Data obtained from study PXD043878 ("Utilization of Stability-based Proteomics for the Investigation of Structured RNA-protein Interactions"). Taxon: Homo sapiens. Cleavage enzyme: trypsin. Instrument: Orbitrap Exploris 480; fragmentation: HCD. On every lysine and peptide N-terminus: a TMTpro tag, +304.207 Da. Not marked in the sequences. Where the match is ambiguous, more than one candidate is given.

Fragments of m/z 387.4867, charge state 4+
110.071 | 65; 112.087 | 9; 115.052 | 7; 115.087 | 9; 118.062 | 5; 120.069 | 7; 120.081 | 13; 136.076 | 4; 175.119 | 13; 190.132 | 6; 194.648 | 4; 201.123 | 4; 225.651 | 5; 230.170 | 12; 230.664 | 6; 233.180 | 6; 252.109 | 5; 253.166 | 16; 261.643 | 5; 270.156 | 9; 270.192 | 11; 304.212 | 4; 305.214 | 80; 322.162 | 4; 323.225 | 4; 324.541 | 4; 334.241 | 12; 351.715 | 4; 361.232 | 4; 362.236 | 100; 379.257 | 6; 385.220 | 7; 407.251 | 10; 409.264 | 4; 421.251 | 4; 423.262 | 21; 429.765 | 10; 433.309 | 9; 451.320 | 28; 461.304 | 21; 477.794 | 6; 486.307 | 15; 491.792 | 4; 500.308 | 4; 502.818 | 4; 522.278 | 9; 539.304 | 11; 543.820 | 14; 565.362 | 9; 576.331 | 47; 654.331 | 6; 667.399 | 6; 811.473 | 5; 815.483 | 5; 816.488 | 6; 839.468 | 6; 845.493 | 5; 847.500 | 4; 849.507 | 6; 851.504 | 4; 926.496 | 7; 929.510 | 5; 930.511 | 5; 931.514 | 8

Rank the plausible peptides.
GVDIRHNK
Match probability: 0.99
Not ruled out: none

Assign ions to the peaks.
451.32,y1
565.36,y2
351.72,y3^2+
429.77,y4^2+
486.31,y5^2+
324.54,y5^3+
543.82,y6^2+
362.24,b1
461.30,b2
576.33,b3
423.26,b5^2+
491.79,b6^2+
421.25,y4-17^2+
477.79,y5-17^2+
334.24,a1
433.31,a2
252.11,int. HN
270.19,int. IR
385.22,int. DIR
407.25,int. IRH
522.28,int. DIRH
110.07,imm H
112.09,imm R-17
305.21,cleaved tag

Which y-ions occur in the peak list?
y1, y2, y3, y4, y5 and y6.